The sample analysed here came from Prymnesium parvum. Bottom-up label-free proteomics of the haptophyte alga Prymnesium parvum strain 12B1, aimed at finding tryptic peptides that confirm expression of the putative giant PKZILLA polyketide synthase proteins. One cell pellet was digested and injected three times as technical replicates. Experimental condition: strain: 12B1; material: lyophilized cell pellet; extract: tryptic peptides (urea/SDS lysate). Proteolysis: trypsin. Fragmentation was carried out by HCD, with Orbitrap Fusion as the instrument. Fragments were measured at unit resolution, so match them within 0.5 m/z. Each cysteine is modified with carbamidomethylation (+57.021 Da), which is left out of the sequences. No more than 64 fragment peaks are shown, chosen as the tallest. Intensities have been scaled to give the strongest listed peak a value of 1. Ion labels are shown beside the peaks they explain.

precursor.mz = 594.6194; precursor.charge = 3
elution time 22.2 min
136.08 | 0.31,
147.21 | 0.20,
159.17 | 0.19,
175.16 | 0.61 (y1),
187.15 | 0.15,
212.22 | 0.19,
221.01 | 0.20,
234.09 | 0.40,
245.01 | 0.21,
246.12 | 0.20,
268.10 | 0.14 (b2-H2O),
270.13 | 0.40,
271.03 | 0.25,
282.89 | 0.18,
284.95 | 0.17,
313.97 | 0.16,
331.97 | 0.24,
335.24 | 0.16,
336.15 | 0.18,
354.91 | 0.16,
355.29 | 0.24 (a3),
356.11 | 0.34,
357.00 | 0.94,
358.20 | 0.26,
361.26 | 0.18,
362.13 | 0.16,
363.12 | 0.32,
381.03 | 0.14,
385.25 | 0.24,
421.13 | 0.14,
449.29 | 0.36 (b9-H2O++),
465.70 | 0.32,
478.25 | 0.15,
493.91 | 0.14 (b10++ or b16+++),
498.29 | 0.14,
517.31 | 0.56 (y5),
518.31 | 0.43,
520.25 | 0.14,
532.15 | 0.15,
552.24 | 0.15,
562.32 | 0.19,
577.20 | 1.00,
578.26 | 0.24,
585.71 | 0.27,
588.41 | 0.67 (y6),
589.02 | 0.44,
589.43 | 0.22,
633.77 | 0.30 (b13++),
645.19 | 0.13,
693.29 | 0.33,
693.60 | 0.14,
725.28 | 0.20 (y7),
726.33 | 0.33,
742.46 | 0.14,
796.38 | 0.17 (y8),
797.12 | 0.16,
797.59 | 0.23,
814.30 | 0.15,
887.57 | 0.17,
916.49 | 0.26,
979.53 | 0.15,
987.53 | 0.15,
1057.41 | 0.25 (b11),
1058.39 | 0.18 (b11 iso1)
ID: ERPAESSASAAHAAAAER
Assignment confidence: good
Formula: C71H116N26O28
Calculated mass: 1780.8452 Da
Matched intensity: 23%
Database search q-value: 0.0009
Protein: U3 small nucleolar RNA-associated protein 18 homolog (AB1Y20_016777, A0AB34ICW1)
Residues: 25-42
Protein's organism: Prymnesium parvum